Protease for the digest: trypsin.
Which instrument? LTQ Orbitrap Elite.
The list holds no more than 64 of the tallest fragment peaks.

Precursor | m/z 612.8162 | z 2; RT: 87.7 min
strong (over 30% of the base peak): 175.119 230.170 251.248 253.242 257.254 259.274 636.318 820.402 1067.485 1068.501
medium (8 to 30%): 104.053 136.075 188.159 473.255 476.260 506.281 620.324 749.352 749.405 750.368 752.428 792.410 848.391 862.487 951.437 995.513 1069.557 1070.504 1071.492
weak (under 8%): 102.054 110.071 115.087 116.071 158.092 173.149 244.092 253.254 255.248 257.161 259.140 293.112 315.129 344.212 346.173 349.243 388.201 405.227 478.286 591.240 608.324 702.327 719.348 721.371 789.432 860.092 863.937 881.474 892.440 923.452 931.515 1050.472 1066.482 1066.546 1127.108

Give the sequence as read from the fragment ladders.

The precursor ion at m/z 612.8162 carries charge 2+, so its neutral mass is 1223.618 Da.

y-ion series, C-terminus onward, starting at 19.018 (water plus a proton):
y1 175.119: +156.101 = R
y3 405.227: +230.108 = a gap that may be E + T, or M + V (this step gives no order)
y4 476.260: +71.033 = A
y6 719.348: +243.088 = a gap that may be D + Q, or E + N, or G + W (this step gives no order)
y7 848.391: +129.043 = E
From the last y ion to the intact peptide (MH+): 376.23 = F with the terminal +229.16

b series, N-terminal residue first, counted from a proton (1.007):
b2 506.281: +505.274 = a gap that may be E + F, after taking off the terminal +229.16 (this step gives no order)
b3 620.324: +114.043 = N
b5 820.402: +200.078 = a gap that may be A + E (this step gives no order)
b6 951.437: +131.035 = M
From the last b ion to the whole peptide (MH+, less water): 255.18 = a gap that may be R + V (this step gives no order)

Given the precursor mass, the b ion at 620.324 and the y ion at 476.260 break bonds that are 129.05 apart: E
Given the precursor mass, the b ion at 951.437 and the y ion at 175.119 break bonds that are 99.08 apart: V

This spectrum was matched to (tmt)-FENEAMVR, which has a computed mass of 1223.617 Da.

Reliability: almost certain, 99%
Fragment ions:
175.119 → y1+
405.227 → y3+
476.260 → y4+
719.348 → y6+
848.391 → y7+
506.281 → b2+
620.324 → b3+
820.402 → b5+
951.437 → b6+
158.092 → y1-NH3+
257.161 → y2-NH3+
388.201 → y3-NH3+
702.327 → y6-NH3+
349.243 → a1+
478.286 → a2+
792.410 → a5+
923.452 → a6+
315.129 → NEA internal
102.054 → immonium E
104.053 → immonium M
230.170 → intact tag
Likely interfering peptide: (tmt)-NEYILSTR [z=2] - b2+ 473.255, b3+ 636.318, b4+ 749.405, y6+ 752.428, b5+ 862.487, y7+ 881.474